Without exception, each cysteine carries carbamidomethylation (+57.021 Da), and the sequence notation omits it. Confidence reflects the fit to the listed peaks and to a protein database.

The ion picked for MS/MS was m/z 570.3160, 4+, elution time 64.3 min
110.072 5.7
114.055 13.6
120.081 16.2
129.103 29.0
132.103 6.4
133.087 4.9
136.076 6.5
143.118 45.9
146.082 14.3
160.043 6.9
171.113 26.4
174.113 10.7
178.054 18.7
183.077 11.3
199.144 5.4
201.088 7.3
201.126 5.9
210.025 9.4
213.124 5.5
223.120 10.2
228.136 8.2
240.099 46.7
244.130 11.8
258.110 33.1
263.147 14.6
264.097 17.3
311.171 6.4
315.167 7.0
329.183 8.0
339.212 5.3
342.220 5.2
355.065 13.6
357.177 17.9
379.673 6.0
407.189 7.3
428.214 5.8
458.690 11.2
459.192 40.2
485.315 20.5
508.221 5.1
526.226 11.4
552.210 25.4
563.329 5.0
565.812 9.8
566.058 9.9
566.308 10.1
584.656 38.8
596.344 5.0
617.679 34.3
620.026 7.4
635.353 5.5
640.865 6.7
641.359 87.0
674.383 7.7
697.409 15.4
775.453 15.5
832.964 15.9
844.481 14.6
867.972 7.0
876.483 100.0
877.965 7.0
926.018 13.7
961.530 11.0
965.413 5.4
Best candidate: [Acetyl]-ASGVAVSDGVIKVFNDM[Oxidation]KVRK (99%)
Chemical formula: C99H168N28O31S
Matched intensity: 68%
Bond coverage: 11 of 20
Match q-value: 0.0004
Neutral mass: 2277.235 Da
Stretches of unproven order: G9-V10, K12-D16, M17-K21
Fragment annotation: 876.483 [y15^2], 641.359 [y17^3], 240.099 [b3-H2O], 143.118 [int. VA-CO], 584.656 [y15^3], 617.679 [y16^3], 258.110 [b3], 129.103 [y1-H2O], 171.113 [int. VA], 357.177 [b4], 120.081 [Imm-F], 832.964 [y14^2], 775.453 [y13^2], 697.409 [y11^2], 844.481 [y15-CH4SO^2], 926.018 [y16^2], 114.055 [b1], 244.130 [int. SGV], 183.077 [b2-H2O], 961.530 [y17^2], 566.308 [prec-NH3^4 iso1], 566.058 [prec-NH3^4], 565.812 [prec-H2O^4], 228.136 [int. GVA], 329.183 [a4], 674.383 [y18^3], 201.088 [b2], 867.972 [y15-NH3^2], 315.167 [int. SGVA], 640.865 [y10^2], 428.214 [b5], 339.212 [y5^2]

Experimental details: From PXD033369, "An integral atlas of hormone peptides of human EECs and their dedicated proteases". Derived from Homo sapiens. Conditions of this sample: genotype: wild type. No protease digestion was performed before the peptides were measured. Spectra were acquired on Orbitrap Exploris 480.